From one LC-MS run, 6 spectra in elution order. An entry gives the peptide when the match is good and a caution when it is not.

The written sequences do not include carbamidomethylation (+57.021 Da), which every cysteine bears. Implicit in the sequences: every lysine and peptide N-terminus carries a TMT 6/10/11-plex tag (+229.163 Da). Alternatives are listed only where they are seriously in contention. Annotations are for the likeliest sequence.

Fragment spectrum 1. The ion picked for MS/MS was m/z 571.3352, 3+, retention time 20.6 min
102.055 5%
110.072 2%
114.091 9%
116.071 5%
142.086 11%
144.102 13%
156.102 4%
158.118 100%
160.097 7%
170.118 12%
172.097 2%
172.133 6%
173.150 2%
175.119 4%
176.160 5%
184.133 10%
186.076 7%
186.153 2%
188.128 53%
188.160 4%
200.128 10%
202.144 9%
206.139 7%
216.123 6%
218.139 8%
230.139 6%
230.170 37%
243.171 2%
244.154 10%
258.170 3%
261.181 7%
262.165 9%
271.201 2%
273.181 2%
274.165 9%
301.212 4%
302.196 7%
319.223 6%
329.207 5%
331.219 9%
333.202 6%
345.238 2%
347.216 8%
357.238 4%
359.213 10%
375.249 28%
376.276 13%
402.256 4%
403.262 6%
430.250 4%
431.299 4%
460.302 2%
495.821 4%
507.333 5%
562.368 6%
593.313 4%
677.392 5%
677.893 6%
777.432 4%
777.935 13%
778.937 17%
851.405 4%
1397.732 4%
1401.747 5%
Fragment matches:
376.28: y1+ +K
431.30: y3++ +QK
495.82: y4++ +E
677.39: y7++ +AYE
359.21: b1+ +E
430.25: b2+ +A
593.31: b3+ +Y
851.41: b5+ +EE
331.22: a1+
402.26: a2+
102.06: immonium E
230.17: cleaved tag
677.89: y7++ isotope
Candidate sequences:
1. EAYEEQKK - fair, 80%
2. something unlisted - speculative, 20%

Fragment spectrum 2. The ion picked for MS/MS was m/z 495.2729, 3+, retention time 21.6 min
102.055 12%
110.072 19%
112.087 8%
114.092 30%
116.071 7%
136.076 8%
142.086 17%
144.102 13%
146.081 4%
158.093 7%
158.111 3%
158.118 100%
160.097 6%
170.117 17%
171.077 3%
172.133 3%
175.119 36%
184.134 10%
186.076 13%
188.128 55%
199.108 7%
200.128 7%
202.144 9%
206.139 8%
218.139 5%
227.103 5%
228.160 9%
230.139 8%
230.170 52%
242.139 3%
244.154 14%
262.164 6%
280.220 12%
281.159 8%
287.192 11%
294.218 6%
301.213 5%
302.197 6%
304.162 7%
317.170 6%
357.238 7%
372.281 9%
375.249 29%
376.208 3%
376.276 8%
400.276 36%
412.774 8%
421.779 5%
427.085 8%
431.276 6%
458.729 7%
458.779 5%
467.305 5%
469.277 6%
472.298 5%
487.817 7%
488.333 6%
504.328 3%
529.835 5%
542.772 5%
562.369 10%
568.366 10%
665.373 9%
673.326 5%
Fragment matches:
175.12: y1+ +R
281.16: y4++ +ERT
458.73: y7++ +PEE
542.77: y9++ +PA
287.19: b1+ +G
400.28: b2+ +I
568.37: b4+ +PA
158.09: y1-NH3+
673.33: y5-NH3+
372.28: a2+
102.06: immonium E
112.09: immonium R-NH3
230.17: cleaved tag
Candidate sequences:
1. GIPAPEEERTR - tentative, 45%
2. something unlisted - tentative, 55%

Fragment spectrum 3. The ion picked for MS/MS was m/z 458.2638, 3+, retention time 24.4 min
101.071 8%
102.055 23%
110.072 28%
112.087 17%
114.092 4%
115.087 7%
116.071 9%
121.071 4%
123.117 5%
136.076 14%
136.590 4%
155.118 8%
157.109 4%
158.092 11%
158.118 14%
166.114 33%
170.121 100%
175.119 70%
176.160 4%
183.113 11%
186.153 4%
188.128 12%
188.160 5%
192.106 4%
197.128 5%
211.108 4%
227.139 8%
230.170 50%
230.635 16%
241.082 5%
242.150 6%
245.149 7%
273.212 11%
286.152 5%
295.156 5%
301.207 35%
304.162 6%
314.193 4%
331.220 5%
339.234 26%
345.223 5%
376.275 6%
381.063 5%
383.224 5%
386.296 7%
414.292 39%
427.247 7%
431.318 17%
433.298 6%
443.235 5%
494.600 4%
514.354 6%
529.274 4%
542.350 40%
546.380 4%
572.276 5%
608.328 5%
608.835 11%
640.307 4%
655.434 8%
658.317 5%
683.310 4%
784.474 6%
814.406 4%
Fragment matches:
175.12: y1+ +R
331.22: y2+ +R
166.11: y2++
230.64: y3++ +E
295.16: y4++ +E
301.21: b1+ +A
414.29: b2+ +L
542.35: b3+ +Q
655.43: b4+ +L
784.47: b5+ +E
157.11: y1-H2O+
158.09: y1-NH3+
314.19: y2-NH3+
443.24: y3-NH3+
572.28: y4-NH3+
286.15: y4-H2O++
814.41: y6-NH3+
273.21: a1+
386.30: a2+
514.35: a3+
101.07: immonium Q
102.06: immonium E
112.09: immonium R-NH3
230.17: cleaved tag
Candidate sequences:
1. ALQLEEERR - firm, 99%

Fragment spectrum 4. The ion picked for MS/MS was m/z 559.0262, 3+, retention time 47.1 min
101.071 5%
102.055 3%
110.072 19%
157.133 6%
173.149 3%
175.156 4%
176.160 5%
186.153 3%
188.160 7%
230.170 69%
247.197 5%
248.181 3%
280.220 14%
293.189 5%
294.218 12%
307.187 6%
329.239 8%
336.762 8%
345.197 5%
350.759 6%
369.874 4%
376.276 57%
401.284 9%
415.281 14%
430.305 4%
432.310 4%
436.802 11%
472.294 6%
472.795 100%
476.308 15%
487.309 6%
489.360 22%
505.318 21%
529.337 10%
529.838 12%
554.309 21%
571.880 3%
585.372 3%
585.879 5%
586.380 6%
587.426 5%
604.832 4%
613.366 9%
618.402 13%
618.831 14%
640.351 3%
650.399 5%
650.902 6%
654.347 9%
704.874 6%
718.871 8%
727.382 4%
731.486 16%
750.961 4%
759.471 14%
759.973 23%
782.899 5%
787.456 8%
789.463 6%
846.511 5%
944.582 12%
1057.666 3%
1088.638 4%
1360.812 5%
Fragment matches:
376.28: y1+ +K
505.32: y2+ +E
618.40: y3+ +L
731.49: y4+ +L
846.51: y5+ +D
1088.64: y7+ +LE
587.43: b1+ +K
294.22: b1++
350.76: b2++ +L
415.28: b3++ +E
944.58: b4+ +D
472.80: b4++
1057.67: b5+ +L
529.34: b5++
585.88: b6++ +L
650.40: b7++ +E
487.31: y2-H2O+
102.06: immonium E
230.17: cleaved tag
529.84: b5++ isotope
586.38: b6++ isotope
650.90: b7++ isotope
Candidate sequences:
1. KLEDLLEK - good, 90%

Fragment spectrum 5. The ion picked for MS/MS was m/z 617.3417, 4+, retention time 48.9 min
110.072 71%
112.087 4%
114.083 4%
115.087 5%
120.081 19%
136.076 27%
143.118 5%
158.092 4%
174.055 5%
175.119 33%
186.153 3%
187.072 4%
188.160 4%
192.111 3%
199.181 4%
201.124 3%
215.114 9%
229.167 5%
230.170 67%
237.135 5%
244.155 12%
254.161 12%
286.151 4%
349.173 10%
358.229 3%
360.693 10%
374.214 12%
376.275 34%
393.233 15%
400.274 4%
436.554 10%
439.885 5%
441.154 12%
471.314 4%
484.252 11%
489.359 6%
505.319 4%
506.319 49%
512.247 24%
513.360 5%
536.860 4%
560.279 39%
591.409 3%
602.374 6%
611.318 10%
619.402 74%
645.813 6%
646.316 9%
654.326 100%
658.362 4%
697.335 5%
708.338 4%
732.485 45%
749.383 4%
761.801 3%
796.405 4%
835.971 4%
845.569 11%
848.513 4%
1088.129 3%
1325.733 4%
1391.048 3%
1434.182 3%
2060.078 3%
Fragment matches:
175.12: y1+ +R
374.21: y3+ +AQ
560.28: y5+ +GE
697.34: y6+ +H
349.17: y6++
796.41: y7+ +V
654.33: y11++
436.55: y11+++
393.23: b1+ +Y
506.32: b2+ +L
619.40: b3+ +L
732.49: b4+ +L
845.57: b5+ +L
835.97: b13++
158.09: y1-NH3+
286.15: y2-NH3+
645.81: y11-NH3++
591.41: a3+
187.07: int GE
237.14: int VH
254.16: int PR
512.25: int PREE
611.32: int PREEV
110.07: immonium H
112.09: immonium R-NH3
136.08: immonium Y
230.17: cleaved tag
646.32: y11-NH3++ isotope
Candidate sequences:
1. YLLLLAAGDPREEVHGEAQR - good, 95%

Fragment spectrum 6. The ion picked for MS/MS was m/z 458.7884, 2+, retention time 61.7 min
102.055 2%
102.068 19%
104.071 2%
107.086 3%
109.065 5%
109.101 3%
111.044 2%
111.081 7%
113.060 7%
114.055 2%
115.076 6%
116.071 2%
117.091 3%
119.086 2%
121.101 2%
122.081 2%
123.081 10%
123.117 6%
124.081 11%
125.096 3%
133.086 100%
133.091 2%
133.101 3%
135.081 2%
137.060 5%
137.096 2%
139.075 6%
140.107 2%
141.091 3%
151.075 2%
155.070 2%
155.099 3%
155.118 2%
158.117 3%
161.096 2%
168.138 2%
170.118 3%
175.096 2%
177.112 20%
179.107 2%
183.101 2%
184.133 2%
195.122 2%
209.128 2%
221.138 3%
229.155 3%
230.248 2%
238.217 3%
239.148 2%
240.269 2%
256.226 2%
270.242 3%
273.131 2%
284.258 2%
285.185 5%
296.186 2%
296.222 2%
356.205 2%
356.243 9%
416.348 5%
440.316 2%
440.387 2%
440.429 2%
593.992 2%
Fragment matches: -
Candidate sequences: no peptide assigned

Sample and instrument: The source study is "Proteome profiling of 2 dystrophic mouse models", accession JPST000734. The origin of the sample is Mus musculus. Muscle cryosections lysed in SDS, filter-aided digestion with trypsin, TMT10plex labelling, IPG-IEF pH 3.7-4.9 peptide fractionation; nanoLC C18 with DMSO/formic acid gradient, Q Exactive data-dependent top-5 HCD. Digestion protease: trypsin. The instrument was Q Exactive, and the fragmentation method was HCD.